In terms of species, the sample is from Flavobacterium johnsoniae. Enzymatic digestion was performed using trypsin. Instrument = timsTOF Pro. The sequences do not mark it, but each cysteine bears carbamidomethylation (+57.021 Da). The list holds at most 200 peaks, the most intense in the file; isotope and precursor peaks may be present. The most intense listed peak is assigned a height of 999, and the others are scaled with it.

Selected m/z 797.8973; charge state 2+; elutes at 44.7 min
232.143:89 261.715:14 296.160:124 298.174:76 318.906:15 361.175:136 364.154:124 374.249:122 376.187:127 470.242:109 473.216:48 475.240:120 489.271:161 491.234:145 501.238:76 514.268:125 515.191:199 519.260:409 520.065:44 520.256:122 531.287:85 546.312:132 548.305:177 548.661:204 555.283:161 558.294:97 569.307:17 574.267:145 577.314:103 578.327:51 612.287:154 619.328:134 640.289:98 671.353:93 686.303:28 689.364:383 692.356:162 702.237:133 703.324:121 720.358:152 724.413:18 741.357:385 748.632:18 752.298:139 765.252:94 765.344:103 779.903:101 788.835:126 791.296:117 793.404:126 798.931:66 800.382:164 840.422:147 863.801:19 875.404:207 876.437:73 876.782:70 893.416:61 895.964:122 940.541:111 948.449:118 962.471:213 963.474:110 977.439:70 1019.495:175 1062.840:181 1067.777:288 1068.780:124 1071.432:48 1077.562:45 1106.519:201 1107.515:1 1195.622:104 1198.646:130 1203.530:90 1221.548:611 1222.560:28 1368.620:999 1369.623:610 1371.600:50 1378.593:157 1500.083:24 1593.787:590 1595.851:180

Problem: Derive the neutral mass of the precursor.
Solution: 1593.780 Da, which is the difference m/z − 1.00728 multiplied by 2.

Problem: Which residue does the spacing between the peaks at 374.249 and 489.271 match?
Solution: Spacing 115.022 -> asparagine (N) with deamidation, residue mass 115.027.

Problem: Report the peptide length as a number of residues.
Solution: Its length is 15 residues.

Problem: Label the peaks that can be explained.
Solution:
m/z 1368.620: y(13)+
m/z 1221.548: y(12)+
m/z 1369.623: y(13)+ M+1
m/z 519.260: y(5)+
m/z 741.357: y(14)++
m/z 689.364: y(7)+
m/z 962.471: y(9)+
m/z 1106.519: y(11)+
m/z 1019.495: y(10)+
m/z 489.271: b(4)+
m/z 720.358: b(7)+
m/z 376.187: int LFN(deam)
m/z 374.249: b(3)+
m/z 703.324: b(7)-NH3+
m/z 963.474: y(9)+ M+1
m/z 558.294: b(5)-H2O+
m/z 671.353: y(7)-H2O+
m/z 1203.530: y(12)-H2O+
m/z 232.143: y(2)+
m/z 501.238: y(5)-H2O+
m/z 473.216: y(9)-NH3++
m/z 1222.560: y(12)+ M+1
m/z 1107.515: y(11)+ M+1

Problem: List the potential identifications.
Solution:
1. LLFN(deam)SGSWAVGTEGR, 0.99

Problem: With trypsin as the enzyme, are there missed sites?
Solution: Missed sites: 0.

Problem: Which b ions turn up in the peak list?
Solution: b3, b4 and b7.

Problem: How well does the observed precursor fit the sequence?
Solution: +0.8 ppm, based on a calculated m/z of 797.8966.

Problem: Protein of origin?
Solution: Chemotaxis protein MotB (SAMN05444388_10823, A0A1M6PAU9), residues 191 to 205; the same sequence is also encoded elsewhere (other genes: 1).